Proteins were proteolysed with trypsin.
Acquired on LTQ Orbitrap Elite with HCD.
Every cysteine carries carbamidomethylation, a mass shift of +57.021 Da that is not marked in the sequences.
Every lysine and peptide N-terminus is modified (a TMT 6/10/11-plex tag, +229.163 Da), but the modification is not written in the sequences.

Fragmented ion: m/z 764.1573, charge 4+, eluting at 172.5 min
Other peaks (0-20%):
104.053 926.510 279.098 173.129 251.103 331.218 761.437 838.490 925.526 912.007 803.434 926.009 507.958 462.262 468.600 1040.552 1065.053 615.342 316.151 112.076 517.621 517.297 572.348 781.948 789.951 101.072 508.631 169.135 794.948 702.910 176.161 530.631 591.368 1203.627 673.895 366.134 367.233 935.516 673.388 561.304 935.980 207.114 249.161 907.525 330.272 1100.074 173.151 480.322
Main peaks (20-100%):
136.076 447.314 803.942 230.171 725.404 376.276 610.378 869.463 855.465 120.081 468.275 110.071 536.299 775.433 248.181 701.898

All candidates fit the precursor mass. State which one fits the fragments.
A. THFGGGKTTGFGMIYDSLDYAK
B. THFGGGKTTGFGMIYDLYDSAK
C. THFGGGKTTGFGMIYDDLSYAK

A fits best. Matched b and y ions: 21 for A, 18 for B and 19 for C.

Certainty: 0.99
Fragment assignments: 136.076: immonium Y | 447.314: y2 | 803.942: b12^2+ | 230.171: whole tag | 725.404: y4 | 376.276: y1 | 610.378: y3 | 869.463: b13^2+ | 120.081: immonium F | 468.275: b2 | 110.071: immonium H | 536.299: b12^3+ | 775.433: b11^2+ | 701.898: b10^2+ | 104.053: immonium M | 926.510: b14^2+ isotope | 279.098: internal-YD | 251.103: internal-YD-28 | 331.218: b1 | 838.490: y5 | 925.526: y6 | 926.009: b14^2+ | 1040.552: y7 | 1065.053: b16^2+ | 615.342: b3 | 316.151: internal-DSL | 517.297: b11^3+ | 572.348: b7^2+ | 794.948: b12-18^2+ | 1203.627: y8 | 673.895: b9^2+ isotope | 366.134: internal-YDS | 673.388: b9^2+